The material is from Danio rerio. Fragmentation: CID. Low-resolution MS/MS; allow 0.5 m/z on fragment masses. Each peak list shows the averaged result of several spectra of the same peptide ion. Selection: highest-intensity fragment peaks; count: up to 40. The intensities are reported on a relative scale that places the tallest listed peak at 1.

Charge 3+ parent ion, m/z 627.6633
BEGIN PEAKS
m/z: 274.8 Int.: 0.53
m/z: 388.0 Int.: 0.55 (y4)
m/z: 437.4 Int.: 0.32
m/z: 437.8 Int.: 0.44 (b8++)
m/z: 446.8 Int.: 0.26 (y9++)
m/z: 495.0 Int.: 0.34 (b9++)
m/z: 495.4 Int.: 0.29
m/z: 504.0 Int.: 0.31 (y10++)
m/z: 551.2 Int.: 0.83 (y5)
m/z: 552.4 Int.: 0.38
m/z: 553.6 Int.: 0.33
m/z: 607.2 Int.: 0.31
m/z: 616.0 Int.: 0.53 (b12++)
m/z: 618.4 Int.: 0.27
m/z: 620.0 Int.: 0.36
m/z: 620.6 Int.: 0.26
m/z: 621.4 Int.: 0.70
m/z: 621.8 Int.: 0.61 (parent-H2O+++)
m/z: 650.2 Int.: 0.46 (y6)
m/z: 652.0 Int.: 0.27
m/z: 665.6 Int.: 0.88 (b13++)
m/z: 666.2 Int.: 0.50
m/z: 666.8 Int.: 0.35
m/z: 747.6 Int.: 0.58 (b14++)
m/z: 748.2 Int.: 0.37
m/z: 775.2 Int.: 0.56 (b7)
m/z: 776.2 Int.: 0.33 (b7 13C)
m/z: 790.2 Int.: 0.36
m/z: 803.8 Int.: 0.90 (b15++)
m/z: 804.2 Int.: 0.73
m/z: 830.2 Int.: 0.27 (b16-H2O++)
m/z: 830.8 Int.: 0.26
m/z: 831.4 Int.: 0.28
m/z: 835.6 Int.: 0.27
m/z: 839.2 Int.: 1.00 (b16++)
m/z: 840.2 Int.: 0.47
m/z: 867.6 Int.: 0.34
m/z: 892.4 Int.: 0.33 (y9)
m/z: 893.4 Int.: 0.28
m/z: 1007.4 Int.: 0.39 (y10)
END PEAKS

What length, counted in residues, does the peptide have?
Number of residues: 18.

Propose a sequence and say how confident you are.
KEADFLAVDGGQVYIAGK, probability 99%

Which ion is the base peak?
m/z 839.2 is assigned as b16++, that is, the first 16 residues (KEADFLAVDGGQVYIA), charge 2+.

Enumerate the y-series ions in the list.
y4, y5, y6, y9 and y10.

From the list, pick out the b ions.
b7, b8, b9, b12, b13, b14, b15 and b16.

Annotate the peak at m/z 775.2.
What appears at m/z 775.2 is b7, namely the first 7 residues (KEADFLA), charge 1+.